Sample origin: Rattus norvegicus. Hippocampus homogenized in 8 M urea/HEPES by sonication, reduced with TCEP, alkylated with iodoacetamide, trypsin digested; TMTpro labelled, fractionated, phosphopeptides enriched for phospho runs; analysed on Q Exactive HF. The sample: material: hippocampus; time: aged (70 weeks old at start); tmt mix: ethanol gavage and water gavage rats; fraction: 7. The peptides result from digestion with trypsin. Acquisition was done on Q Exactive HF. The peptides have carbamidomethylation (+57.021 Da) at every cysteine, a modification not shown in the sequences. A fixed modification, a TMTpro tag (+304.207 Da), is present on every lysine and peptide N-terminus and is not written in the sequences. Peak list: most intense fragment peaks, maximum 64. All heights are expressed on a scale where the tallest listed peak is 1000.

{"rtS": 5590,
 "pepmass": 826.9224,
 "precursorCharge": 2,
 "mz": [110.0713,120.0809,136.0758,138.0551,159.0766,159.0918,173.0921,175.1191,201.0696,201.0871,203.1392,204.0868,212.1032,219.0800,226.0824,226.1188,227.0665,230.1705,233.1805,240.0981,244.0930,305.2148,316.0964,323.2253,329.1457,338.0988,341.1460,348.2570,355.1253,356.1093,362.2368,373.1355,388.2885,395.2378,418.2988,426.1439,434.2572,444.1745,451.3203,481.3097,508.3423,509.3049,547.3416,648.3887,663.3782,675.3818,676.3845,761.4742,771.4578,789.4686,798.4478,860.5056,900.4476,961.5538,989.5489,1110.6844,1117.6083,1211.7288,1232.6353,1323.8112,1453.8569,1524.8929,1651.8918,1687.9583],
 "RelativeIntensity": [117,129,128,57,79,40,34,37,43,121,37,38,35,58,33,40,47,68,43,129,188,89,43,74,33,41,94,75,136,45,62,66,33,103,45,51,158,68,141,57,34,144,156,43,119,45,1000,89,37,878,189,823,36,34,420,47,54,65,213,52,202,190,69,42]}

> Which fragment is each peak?
203.1392 y2; 434.2572 b1; 547.3416 b2; 676.3845 b3; 789.4686 b4; 860.5056 b5; 989.5489 b6; 1117.6083 b7; 1232.6353 b8; 771.4578 b4-18; 648.3887 a3; 761.4742 a4; 961.5538 a6; 159.0766 internal-SA; 173.0921 internal-AE-28; 201.0696 internal-MS-18; 201.0871 internal-AE; 219.0800 internal-MS; 244.0930 internal-QD; 329.1457 internal-AEQ; 355.1253 internal-EQD-18; 373.1355 internal-EQD; 444.1745 internal-AEQD; 305.2148 intact tag

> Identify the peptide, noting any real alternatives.
EIEIAEQDMSAL
Confidence in the match: very high

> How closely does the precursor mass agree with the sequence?
The calculated value is m/z 826.9222, and the resulting error is +0.2 ppm.

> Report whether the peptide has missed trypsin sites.
No, none.

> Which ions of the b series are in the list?
b1, b2, b3, b4, b5, b6, b7 and b8.